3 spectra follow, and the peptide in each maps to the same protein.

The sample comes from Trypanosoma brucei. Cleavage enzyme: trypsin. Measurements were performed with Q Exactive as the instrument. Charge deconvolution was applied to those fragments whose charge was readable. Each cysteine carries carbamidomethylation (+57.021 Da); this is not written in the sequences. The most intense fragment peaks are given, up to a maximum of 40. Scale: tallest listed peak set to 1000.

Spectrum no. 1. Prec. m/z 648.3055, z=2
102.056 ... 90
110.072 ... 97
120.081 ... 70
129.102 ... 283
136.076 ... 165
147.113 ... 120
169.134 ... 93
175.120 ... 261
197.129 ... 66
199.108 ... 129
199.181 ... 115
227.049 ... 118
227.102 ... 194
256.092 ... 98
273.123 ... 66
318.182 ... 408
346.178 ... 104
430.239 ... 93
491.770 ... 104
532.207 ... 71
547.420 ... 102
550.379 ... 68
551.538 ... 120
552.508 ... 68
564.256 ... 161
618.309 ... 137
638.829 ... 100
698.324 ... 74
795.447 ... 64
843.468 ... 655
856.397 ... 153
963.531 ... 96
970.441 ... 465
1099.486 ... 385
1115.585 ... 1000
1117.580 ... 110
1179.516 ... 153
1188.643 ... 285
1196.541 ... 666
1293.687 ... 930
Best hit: VPENGTCTVYR
Confidence: almost certain
Assignments: 175.12 = y_1, 698.32 = y_5, 856.40 = y_7, 970.44 = y_8, 1099.49 = y_9, 1196.54 = y_10, 197.13 = b_2, 1179.52 = y_10-NH3, 169.13 = a_2, 102.06 = immonium E, 136.08 = immonium Y

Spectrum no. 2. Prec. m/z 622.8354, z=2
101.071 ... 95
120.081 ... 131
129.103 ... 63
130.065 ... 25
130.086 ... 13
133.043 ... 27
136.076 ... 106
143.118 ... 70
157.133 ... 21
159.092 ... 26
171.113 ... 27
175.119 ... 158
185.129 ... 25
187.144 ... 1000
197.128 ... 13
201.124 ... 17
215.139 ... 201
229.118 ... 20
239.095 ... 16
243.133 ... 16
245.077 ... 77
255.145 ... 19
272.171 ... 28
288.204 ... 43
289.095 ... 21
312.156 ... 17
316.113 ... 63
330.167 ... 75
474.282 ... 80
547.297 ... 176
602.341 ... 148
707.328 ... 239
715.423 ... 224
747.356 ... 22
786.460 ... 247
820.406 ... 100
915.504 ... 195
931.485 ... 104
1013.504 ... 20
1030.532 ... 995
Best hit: TLDEALQWLR
Confidence: almost certain
Assignments: 175.12 = y_1, 288.20 = y_2, 474.28 = y_3, 602.34 = y_4, 715.42 = y_5, 786.46 = y_6, 915.50 = y_7, 1030.53 = y_8, 215.14 = b_2, 330.17 = b_3, 1013.50 = y_8-NH3, 197.13 = b_2-H2O, 312.16 = b_3-H2O, 187.14 = a_2, 157.13 = internal AL-CO, 185.13 = internal AL, 201.12 = internal LD-CO, 229.12 = internal LD, 245.08 = internal DE, 316.11 = internal DEA, 101.07 = immonium Q, 159.09 = immonium W

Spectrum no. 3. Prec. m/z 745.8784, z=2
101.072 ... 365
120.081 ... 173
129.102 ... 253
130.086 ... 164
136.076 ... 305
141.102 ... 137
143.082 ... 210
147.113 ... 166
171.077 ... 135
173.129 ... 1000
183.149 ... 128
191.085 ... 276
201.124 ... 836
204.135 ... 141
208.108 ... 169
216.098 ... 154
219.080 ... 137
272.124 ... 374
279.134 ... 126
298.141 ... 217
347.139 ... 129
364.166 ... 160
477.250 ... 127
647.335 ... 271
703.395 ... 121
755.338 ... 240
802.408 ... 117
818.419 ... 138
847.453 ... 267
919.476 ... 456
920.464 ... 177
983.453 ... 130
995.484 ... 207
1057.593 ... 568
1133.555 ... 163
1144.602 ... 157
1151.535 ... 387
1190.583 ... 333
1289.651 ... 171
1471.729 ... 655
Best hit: SMQSPISITLNDGK
Confidence: almost certain
Assignments: 147.11 = y_1, 204.14 = y_2, 647.34 = y_6, 847.45 = y_8, 1057.59 = y_10, 219.08 = b_2, 347.14 = b_3, 129.10 = y_1-H2O, 130.09 = y_1-NH3, 191.09 = a_2, 101.07 = immonium Q

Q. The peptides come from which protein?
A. threonine--tRNA ligase (Tb05.28F8.150, Q57W54).

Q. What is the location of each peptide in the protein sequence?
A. SMQSPISITLNDGK (46-59), VPENGTCTVYR (212-222), TLDEALQWLR (780-789).

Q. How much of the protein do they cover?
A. 35 of 799 residues, which is 4%.